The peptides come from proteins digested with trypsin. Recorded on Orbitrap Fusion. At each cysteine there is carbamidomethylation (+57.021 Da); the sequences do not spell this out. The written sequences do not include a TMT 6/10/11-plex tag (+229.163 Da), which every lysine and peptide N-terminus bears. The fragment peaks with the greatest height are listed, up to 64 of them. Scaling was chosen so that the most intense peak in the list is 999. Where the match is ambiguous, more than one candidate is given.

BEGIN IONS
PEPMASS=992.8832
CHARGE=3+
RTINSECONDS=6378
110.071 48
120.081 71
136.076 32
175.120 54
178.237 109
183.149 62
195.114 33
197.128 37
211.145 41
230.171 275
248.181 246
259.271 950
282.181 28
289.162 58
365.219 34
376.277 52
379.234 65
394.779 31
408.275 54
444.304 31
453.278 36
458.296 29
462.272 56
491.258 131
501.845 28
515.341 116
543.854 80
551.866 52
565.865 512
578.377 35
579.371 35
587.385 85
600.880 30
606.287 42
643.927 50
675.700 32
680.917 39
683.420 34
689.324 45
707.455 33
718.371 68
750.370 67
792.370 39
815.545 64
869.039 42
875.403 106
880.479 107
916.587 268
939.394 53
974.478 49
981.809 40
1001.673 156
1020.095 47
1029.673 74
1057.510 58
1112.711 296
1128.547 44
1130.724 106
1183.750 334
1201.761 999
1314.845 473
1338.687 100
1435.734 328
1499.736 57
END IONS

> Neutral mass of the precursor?
The m/z less the proton mass (1.00728), all multiplied by 3, is 2975.628 Da.

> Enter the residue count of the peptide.
Length: 23 residues.

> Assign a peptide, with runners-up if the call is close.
{"EKVTITALVPPLAM[+15.9949]VWM[+15.9949]DAASSR": "99%"}

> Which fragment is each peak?
175.120 [y1]; 183.149 [int PL-CO]; 195.114 [int PP]; 197.128 [int VP]; 211.145 [int PL]; 230.171 [intact tag]; 282.181 [int PLA]; 379.234 [int PPLA]; 408.275 [b3^2+]; 491.258 [y5]; 515.341 [b5^2+]; 565.865 [b6^2+]; 606.287 [y6]; 689.324 [y7-CH4SO]; 707.455 [b9^2+]; 815.545 [b3]; 875.403 [y8-CH4SO]; 916.587 [b4]; 939.394 [y8]; 974.478 [y9-CH4SO]; 1001.673 [a5]; 1029.673 [b5]; 1112.711 [b6-H2O]; 1130.724 [b6]; 1183.750 [b7-H2O]; 1201.761 [b7]; 1314.845 [b8]; 1499.736 [y14-CH4SO]

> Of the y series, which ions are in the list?
y1, y5, y6 and y8.